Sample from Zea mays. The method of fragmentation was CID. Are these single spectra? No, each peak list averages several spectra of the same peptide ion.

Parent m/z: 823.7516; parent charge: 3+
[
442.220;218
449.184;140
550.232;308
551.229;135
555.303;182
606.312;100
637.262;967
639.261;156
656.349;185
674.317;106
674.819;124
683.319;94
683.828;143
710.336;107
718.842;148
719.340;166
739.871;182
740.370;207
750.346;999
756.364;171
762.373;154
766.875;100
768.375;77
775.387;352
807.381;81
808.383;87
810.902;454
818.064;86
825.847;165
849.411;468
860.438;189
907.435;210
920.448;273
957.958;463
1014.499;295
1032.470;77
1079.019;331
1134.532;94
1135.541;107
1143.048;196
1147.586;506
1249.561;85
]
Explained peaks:
| m/z | ion |
|---|---|
| 442.220 | b4 |
| 449.184 | y3 |
| 550.232 | y4 |
| 551.229 | y4 M+1 |
| 555.303 | b5 |
| 637.262 | y5 |
| 656.349 | b6 |
| 739.871 | b13(2+) |
| 740.370 | b13(2+) M+1 |
| 750.346 | y6 |
| 762.373 | y20(3+) |
| 766.875 | b14-NH3(2+) |
| 775.387 | b14(2+) |
| 807.381 | y14(2+) |
| 810.902 | b15(2+) |
| 818.064 | parent-NH3(3+) |
| 849.411 | y7 |
| 860.438 | b16(2+) |
| 907.435 | y16(2+) |
| 920.448 | y8 |
| 957.958 | y17(2+) |
| 1014.499 | y18(2+) |
| 1079.019 | y19(2+) |
| 1134.532 | y20-NH3(2+) |
| 1143.048 | y20(2+) |
| 1249.561 | y11 |
Interpretation: AIQELTSLNHIEEAAVLSTC[Carbamidomethyl]NR (prob. 99%)
Chemical formula: C103H173N31O37S
Monoisotopic mass: 2468.2329 Da
Intensity explained: 76%
Bonds covered: 14 of 21